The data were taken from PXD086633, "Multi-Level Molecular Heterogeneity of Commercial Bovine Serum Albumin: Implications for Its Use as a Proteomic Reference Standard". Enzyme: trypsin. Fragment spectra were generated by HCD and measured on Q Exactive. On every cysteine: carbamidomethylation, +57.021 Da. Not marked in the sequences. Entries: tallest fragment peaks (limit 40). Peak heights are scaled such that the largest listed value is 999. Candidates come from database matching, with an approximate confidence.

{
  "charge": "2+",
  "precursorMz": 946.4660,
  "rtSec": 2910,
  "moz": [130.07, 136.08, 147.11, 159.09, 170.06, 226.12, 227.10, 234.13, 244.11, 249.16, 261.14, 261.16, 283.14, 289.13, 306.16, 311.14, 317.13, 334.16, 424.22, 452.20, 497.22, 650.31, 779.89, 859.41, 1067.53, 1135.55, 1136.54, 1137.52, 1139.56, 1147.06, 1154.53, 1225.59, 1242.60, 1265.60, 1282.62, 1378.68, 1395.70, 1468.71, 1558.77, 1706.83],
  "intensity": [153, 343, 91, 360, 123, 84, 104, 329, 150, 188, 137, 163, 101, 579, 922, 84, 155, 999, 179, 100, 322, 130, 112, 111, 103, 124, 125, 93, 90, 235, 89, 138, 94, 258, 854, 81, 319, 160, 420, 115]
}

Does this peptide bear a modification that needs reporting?
No modifications to list.

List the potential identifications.
1. WFYIGSAFRNPEYNK, 0.99

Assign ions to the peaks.
b2 = 334.16, a2 = 306.16, y11 = 1282.62, y13 = 1558.77, W immonium = 159.09, Y immonium = 136.08, b3 = 497.22, y12 = 1395.70, y11-NH3 = 1265.60, y3 = 424.22, y2 = 261.16, b12 = 1468.71, y10 = 1225.59, y5 = 650.31, y13²⁺ = 779.89, internal PE = 227.10, y8 = 1067.53, internal FY-CO = 283.14, b10 = 1242.60, y1 = 147.11, internal FY = 311.14, y12-NH3 = 1378.68

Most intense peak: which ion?
The peak at m/z 334.16 is assigned to b2, which represents the first 2 residues (WF), charge 1+.

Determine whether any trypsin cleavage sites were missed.
1 altogether: after R9.

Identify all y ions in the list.
y1, y2, y3, y5, y8, y10, y11, y12 and y13.